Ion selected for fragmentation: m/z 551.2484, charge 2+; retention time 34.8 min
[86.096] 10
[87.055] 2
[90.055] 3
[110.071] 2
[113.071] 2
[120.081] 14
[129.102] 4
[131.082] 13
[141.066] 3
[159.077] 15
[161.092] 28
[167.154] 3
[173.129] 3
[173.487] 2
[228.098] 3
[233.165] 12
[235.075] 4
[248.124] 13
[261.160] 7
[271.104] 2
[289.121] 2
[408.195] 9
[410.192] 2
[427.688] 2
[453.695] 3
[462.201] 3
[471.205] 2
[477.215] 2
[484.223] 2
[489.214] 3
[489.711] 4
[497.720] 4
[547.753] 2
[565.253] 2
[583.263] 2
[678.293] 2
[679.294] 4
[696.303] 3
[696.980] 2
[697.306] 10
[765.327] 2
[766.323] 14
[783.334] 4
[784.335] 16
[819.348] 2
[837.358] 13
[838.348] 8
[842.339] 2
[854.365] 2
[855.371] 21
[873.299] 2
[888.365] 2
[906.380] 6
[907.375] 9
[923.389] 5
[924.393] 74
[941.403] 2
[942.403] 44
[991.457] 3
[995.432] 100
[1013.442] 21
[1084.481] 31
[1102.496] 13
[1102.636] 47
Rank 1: FIM[Oxidation]SSNSASAA, 99%
Formula: C45H72N12O18S
Intensity explained: 24%
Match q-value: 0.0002
Residues whose order the peaks leave open: F1-I2, S4-N6
Ions assigned: 90.055 = y1; 161.092 = y2; 248.124 = y3; 261.160 = b2; 408.195 = b3; 696.303 = b6; 783.334 = b7; 854.365 = b8; 941.403 = b9; 477.215 = b4-H2O; 678.293 = b6-H2O; 765.327 = b7-H2O; 923.389 = b9-H2O; 233.165 = a2; 131.082 = internal SA-CO; 141.066 = internal SA-H2O; 159.077 = internal SA; 235.075 = internal M[Oxidation]S; 86.096 = imm L/I; 87.055 = imm N; 120.081 = imm F

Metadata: Sample organism: Homo sapiens. The sample: run type: fraction series; strain: SK-N-MC expressing HLA-A*02:01; material: cells; health: Ewing sarcoma; treatment: untreated; extract: HLA class I peptides (bb7.2 immunoprecipitation); fraction: 4. Sample preparation did not include digestion with a protease. The data come from Orbitrap Fusion.